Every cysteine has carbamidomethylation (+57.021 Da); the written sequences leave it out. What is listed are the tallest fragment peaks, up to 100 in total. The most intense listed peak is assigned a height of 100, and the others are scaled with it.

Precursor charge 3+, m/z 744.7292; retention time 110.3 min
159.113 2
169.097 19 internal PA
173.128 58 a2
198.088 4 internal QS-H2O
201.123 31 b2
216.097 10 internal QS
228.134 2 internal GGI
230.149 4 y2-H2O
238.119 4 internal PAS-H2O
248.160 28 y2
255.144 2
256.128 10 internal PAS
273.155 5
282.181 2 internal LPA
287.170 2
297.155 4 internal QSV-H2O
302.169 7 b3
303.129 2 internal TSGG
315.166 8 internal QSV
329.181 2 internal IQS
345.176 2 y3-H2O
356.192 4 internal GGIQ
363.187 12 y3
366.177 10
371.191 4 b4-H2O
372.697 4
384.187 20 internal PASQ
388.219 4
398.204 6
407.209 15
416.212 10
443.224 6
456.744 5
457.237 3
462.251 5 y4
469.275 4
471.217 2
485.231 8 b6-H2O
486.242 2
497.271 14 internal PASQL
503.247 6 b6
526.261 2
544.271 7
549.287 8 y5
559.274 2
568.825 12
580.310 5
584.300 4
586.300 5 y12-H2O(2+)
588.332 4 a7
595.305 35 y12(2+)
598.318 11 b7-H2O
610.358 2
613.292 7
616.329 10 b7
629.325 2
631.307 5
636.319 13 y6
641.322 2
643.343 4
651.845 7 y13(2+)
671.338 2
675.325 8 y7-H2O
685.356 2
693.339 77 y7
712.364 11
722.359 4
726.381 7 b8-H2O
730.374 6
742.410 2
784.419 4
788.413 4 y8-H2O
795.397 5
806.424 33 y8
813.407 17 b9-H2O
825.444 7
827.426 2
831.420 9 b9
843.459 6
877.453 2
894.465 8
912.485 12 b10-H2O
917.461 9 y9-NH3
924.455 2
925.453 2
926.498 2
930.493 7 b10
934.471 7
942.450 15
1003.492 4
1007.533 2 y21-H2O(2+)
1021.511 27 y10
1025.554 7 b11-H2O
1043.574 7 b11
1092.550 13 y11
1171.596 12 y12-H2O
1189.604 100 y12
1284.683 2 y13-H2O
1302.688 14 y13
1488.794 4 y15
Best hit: TVTSGGIQSVLPASQLGSSVDTK
P(correct): 0.99
Modified residues: none; Monoisotopic mass: 2231.1645 Da; Error: +0.6 ppm; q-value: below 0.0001; Source protein: Rab11 family-interacting protein 5 (Rab11fip5, Q8R361); Residues: 553-575; Organism: Mus musculus; Order not fixed by the main ion series: T1-V2, S4-G6, S14-Q15, T22-K23

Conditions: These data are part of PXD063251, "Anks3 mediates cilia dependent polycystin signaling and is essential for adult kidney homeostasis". Sampled organism(s): Mus musculus. Sample details: strain: Pkd1 flox/flox; Pax8rtTA; TetOCre; material: primary kidney cell culture; extract: anti-Anks3 immunoprecipitate, 75 kDa gel band. Proteolysis was carried out with trypsin. Data acquired on Q Exactive Plus.